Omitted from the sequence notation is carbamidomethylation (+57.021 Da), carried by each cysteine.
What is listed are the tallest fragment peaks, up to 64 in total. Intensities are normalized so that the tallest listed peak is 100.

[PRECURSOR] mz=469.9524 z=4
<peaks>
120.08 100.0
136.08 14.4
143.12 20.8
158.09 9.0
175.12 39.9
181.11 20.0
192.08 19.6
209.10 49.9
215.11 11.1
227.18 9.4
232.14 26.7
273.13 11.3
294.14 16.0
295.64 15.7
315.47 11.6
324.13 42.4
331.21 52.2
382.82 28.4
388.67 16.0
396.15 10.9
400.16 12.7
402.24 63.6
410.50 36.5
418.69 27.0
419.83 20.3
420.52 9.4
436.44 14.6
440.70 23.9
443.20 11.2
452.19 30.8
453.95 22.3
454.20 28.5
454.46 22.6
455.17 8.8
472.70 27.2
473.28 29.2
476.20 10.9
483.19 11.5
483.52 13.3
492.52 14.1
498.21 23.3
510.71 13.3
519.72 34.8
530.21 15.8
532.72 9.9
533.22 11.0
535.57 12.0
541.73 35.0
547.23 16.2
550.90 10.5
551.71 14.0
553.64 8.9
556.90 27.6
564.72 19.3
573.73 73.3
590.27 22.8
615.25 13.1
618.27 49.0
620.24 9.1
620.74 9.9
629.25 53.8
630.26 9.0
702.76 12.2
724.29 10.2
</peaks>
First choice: AHDFFLSDTGQM[Oxidation]AAVGR, carrying a calcium ion in place of two protons (+37.947 Da) at an undetermined site (very likely)
Species: Nitrososphaera viennensis
Measured neutral mass: 1875.780 Da
Annotated peaks:
| m/z | ion |
|---|---|
| 120.08 | Imm-F |
| 158.09 | y1-17 |
| 175.12 | y1 |
| 181.11 | a2 |
| 209.10 | b2 |
| 215.11 | y2-17 |
| 232.14 | y2 |
| 324.13 | b3 |
| 331.21 | y3 |
| 400.16 | internal HDF |
| 402.24 | y4 |
| 452.19 | y16(4+) |
| 453.95 | precursor-64(4+) |
| 454.20 | precursor-64(4+) isotope |
| 454.46 | precursor-64(4+) 2nd isotope |
| 473.28 | y5 |
| 498.21 | y10-64(2+) |
| 530.21 | y10(2+) |
| 541.73 | y11-64(2+) |
| 547.23 | internal HDFF |
| 564.72 | y11-18(2+) |
| 573.73 | y11(2+) |
| 590.27 | a5 |
| 618.27 | b5 |
| 620.24 | b11-18(2+) |
| 620.74 | b11-18(2+) isotope |
| 629.25 | b11(2+) |
| 702.76 | b12(2+) |

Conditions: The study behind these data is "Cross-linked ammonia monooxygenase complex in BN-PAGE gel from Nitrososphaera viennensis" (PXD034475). Species: Nitrososphaera viennensis EN76. Recorded for this sample: strain: EN76; material: membrane protein complex (ammonia monooxygenase band); treatment: DSSO cross-linking; medium: freshwater medium with ammonium chloride and pyruvate, continuous culture; extract: DDM membrane extract, BN-PAGE band 7. enzyme=trypsin. Fragment spectra were generated by HCD and measured on Q Exactive HF.